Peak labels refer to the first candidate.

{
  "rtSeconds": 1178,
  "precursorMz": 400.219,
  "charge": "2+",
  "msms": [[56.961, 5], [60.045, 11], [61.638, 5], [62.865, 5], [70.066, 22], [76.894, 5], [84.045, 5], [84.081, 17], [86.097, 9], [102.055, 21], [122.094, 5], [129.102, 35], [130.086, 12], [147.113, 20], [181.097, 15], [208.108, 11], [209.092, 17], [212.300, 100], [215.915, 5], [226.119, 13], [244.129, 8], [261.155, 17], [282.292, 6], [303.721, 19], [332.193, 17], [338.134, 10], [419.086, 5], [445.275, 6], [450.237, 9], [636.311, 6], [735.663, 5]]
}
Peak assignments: 70.066 imm. P, 84.045 imm. E-H2O, 84.081 imm. K-NH3, 86.097 imm. L/I, 102.055 imm. E, 129.102 y1-H2O, 130.086 y1-NH3, 147.113 y1, 208.108 b2-H2O, 209.092 b2-NH3, 226.119 b2, 244.129 y2-NH3, 261.155 y2, 332.193 y3, 338.134 b3-NH3, 445.275 y4, 450.237 b4-H2O
Match: QPELANK [99%]
Modifications: none
Chemical formula: C34H58N10O12
Share of listed intensity explained: 56%
From protein: ATP synthase subunit c (atpE, A0A3F3H2M9)
Position in protein: 40-46
Measured neutral mass: 798.423 Da

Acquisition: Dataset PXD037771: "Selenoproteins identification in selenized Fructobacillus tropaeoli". The biological source of the sample is Fructobacillus tropaeoli. Sample conditions: strain: CRL 2034; material: cell-free extract; medium: MRSf; time: 24 h growth; extract: size-exclusion chromatography selenium peak fraction, trypsin digest. The enzyme used for digestion was trypsin. For these measurements the instrument was Q Exactive HF and fragmentation was done by HCD.